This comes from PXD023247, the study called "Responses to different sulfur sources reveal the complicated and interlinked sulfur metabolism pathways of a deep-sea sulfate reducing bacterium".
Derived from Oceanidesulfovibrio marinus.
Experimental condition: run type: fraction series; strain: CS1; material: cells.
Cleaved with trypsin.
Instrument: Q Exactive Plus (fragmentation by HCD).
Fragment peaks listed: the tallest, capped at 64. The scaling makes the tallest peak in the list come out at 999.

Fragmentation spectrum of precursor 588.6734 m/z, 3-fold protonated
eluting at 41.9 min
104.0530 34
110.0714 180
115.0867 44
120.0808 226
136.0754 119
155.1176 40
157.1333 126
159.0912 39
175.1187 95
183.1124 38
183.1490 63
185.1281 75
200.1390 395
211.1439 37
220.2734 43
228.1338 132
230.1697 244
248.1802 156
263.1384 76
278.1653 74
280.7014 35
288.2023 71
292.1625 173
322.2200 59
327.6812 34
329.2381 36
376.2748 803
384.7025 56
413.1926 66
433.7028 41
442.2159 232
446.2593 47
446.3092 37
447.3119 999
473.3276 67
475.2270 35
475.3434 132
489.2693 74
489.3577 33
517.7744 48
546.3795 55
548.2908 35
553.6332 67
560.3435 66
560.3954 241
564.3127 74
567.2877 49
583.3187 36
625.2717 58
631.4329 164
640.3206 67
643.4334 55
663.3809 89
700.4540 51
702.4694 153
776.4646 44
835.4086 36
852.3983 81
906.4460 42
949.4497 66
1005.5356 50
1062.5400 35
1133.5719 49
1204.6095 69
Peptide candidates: {"NIFQHPDPIAALAK[TMT6plex]": 0.99}
Formula: C79[13C]4H131N20[15N]O21; Calculated monoisotopic mass: 1762.9933 Da; Precursor error: +2.9 ppm; Intensity explained: 62%; Backbone bonds with an ion: 9 of 13; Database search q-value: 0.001; Stretches of unproven order: N1-I2, F3-H5, P6-D7
Marked peaks: y1 at 376.2748 | y2 at 447.3119 | y3 at 560.3954 | y3++ at 280.7014 | y4 at 631.4329 | y5 at 702.4694 | b2 at 228.1338 | b5 at 640.3206 | b7 at 852.3983 | b8 at 949.4497 | b8++ at 475.2270 | b9 at 1062.5400 | b10 at 1133.5719 | b10++ at 567.2877 | b11 at 1204.6095 | a2 at 200.1390 | int(IA-CO) at 157.1333 | int(PI-CO) at 183.1490 | int(IA) at 185.1281 | int(PI) at 211.1439 | int(FQH) at 413.1926 | H immonium at 110.0714 | F immonium at 120.0808 | tag ion at 230.1697